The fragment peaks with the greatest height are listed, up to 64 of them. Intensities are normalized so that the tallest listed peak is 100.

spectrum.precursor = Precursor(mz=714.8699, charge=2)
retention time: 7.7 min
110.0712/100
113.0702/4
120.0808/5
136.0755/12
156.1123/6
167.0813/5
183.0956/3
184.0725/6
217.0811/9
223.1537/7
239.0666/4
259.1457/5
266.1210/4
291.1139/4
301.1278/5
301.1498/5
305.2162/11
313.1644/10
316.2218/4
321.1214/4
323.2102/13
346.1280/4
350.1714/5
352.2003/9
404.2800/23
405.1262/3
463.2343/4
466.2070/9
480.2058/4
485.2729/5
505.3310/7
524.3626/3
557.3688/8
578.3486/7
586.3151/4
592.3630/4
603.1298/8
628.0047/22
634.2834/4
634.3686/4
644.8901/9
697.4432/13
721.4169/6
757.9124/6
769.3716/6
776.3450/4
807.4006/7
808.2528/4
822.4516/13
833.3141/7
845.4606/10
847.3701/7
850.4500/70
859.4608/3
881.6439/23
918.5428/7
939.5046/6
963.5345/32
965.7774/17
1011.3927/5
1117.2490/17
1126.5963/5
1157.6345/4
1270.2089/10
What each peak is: immonium H at 110.0712, b5 at 850.4500, b6 at 963.5345, b1 at 404.2800, a5 at 822.4516, immonium Y at 136.0755, tag ion at 305.2162, y3 at 466.2070, SE internal at 217.0811, b2 at 505.3310, HY internal at 301.1278, immonium F at 120.0808, b3 at 592.3630
Likeliest peptide: (tmtpro)-VTSEELHYF, secure, 98%
Calculated monoisotopic mass: 1427.7257 Da
Bonds covered: 5 of 8
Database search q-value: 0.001
Source protein: Cytochrome b-c1 complex subunit 2, mitochondrial (UQCRC2, P22695)
Position in protein: 200-208
Species: Homo sapiens
Observed mass: 1427.725 Da
Order not fixed by the main ion series: H7-F9

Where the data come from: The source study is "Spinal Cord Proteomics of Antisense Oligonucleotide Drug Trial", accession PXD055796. Species: Homo sapiens. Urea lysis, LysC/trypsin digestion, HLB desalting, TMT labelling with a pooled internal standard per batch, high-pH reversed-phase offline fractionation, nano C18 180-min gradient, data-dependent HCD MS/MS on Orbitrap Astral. Digestion: trypsin. Fragmentation was carried out by HCD, with Orbitrap Astral as the instrument.